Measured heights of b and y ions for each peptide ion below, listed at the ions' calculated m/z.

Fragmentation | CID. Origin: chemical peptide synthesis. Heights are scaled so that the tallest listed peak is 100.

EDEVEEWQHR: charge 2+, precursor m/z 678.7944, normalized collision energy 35
<peaks>
245.08=6 [b_2]
312.18=25 [y_2]
374.12=18 [b_3]
378.18=2 [y_5 2+]
440.24=38 [y_3]
442.70=7 [y_6 2+]
473.19=5 [b_4]
492.24=16 [y_7 2+]
556.76=66 [y_8 2+]
591.74=1 [b_9 2+]
602.23=7 [b_5]
614.27=23 [y_9 2+]
626.32=72 [y_4]
731.27=7 [b_6]
755.36=66 [y_5]
884.40=100 [y_6]
917.35=6 [b_7]
983.47=20 [y_7]
1045.41=4 [b_8]
1112.51=4 [y_8]
1182.47=11 [b_9]
</peaks>

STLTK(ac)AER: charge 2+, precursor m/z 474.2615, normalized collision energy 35
<peaks>
175.12=11 [y_1]
189.09=16 [b_2]
302.17=5 [b_3]
304.16=27 [y_2]
323.68=3 [y_5 2+]
375.20=41 [y_3]
380.22=100 [y_6 2+]
403.22=17 [b_4]
430.75=5 [y_7 2+]
545.30=37 [y_4]
573.32=16 [b_5]
644.36=12 [b_6]
646.35=87 [y_5]
759.44=70 [y_6]
773.40=13 [b_7]
</peaks>

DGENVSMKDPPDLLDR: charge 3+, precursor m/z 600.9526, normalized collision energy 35
<peaks>
175.12=2 [y_1]
302.10=5 [b_3]
364.70=7 [y_6 2+]
403.23=4 [y_3]
413.23=100 [y_7 2+]
416.14=4 [b_4]
431.19=1 [b_8 2+]
470.74=9 [y_8 2+]
488.71=19 [b_9 2+]
515.21=28 [b_5]
516.31=27 [y_4]
534.79=20 [y_9 2+]
537.23=13 [b_10 2+]
585.76=4 [b_11 2+]
631.34=8 [y_5]
643.82=92 [y_11 2+]
693.36=12 [y_12 2+]
699.81=4 [b_13 2+]
728.39=25 [y_6]
733.28=2 [b_7]
750.38=30 [y_13 2+]
756.36=2 [b_14 2+]
813.87=3 [b_15 2+]
814.90=5 [y_14 2+]
825.45=19 [y_7]
843.41=2 [y_15 2+]
861.38=2 [b_8]
940.47=5 [y_8]
976.40=30 [b_9]
1073.46=2 [b_10]
</peaks>

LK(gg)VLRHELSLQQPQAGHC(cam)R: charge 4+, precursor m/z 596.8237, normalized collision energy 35
<peaks>
175.12=1 [y_1]
200.76=2 [y_5 3+]
236.61=4 [y_3 2+]
242.17=3 [b_5 3+]
243.45=3 [y_6 3+]
265.12=3 [y_4 2+]
300.64=4 [y_5 2+]
318.48=2 [y_8 3+]
330.87=1 [b_7 3+]
335.15=10 [y_2]
356.23=12 [b_2]
361.17=1 [y_9 3+]
362.75=3 [b_5 2+]
364.67=1 [y_6 2+]
397.57=3 [b_9 3+]
398.86=2 [y_10 3+]
413.19=95 [y_7 2+]
427.88=2 [y_11 3+]
431.27=11 [b_6 2+]
435.27=2 [b_10 3+]
455.30=6 [b_3]
465.57=4 [y_12 3+]
472.21=15 [y_3]
477.22=4 [y_8 2+]
477.95=45 [b_11 3+]
495.80=32 [b_7 2+]
520.64=18 [b_12 3+]
529.23=55 [y_4]
541.25=9 [y_9 2+]
552.34=46 [b_8 2+]
552.99=20 [b_13 3+]
554.27=10 [y_14 3+]
568.38=22 [b_4]
600.27=12 [y_5]
606.30=3 [y_15 3+]
619.35=19 [b_15 3+]
638.36=11 [b_16 3+]
641.31=14 [y_11 2+]
644.00=18 [y_16 3+]
652.40=51 [b_10 2+]
677.02=69 [y_17 3+]
684.05=10 [b_17 3+]
697.85=25 [y_12 2+]
716.43=62 [b_11 2+]
724.48=18 [b_5]
728.33=16 [y_6]
737.39=4 [b_18 3+]
757.73=16 [y_18 3+]
762.37=7 [y_13 2+]
780.45=100 [b_12 2+]
825.38=67 [y_7]
828.98=4 [b_13 2+]
830.90=5 [y_14 2+]
861.54=5 [b_6]
893.01=7 [b_14 2+]
908.95=1 [y_15 2+]
928.53=4 [b_15 2+]
953.44=4 [y_8]
957.04=2 [b_16 2+]
990.58=2 [b_7]
1103.67=3 [b_8]
1105.58=1 [b_18 2+]
1303.78=1 [b_10]
</peaks>

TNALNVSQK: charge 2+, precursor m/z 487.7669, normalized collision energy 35
<peaks>
147.11=3 [y_1]
216.10=48 [b_2]
275.17=4 [y_2]
287.14=35 [b_3]
288.16=4 [y_5 2+]
344.70=2 [y_6 2+]
362.20=44 [y_3]
380.22=3 [y_7 2+]
400.22=14 [b_4]
437.24=7 [y_8 2+]
461.27=37 [y_4]
514.26=5 [b_5]
575.31=83 [y_5]
613.33=13 [b_6]
688.40=59 [y_6]
700.36=2 [b_7]
759.44=100 [y_7]
828.42=5 [b_8]
873.48=2 [y_8]
</peaks>

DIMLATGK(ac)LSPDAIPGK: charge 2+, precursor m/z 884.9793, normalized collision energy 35
<peaks>
301.19=43 [y_3]
414.27=4 [y_4]
485.31=1 [y_5]
544.28=1 [b_5]
645.33=2 [b_6]
697.39=20 [y_7]
784.42=24 [y_8]
872.45=6 [b_8]
897.50=8 [y_9]
985.54=16 [b_9]
1067.61=2 [y_10]
1072.57=16 [b_10]
1124.63=6 [y_11]
1225.68=5 [y_12]
1284.65=1 [b_12]
1296.72=3 [y_13]
1355.69=6 [b_13]
1468.77=100 [b_14]
</peaks>

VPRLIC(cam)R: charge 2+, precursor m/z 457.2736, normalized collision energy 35
<peaks>
175.12=31 [y_1]
197.13=3 [b_2]
335.15=24 [y_2]
353.23=18 [b_3]
359.21=44 [y_5 2+]
407.74=63 [y_6 2+]
448.23=100 [y_3]
466.31=6 [b_4]
561.32=71 [y_4]
579.40=34 [b_5]
717.42=2 [y_5]
739.43=26 [b_6]
</peaks>

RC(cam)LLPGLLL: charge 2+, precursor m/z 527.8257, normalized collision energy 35
<peaks>
245.19=17 [y_2]
358.27=34 [y_3]
405.74=20 [b_7 2+]
415.29=6 [y_4]
462.28=100 [b_8 2+]
512.34=20 [y_5]
543.31=20 [b_4]
810.47=29 [b_7]
923.55=6 [b_8]
</peaks>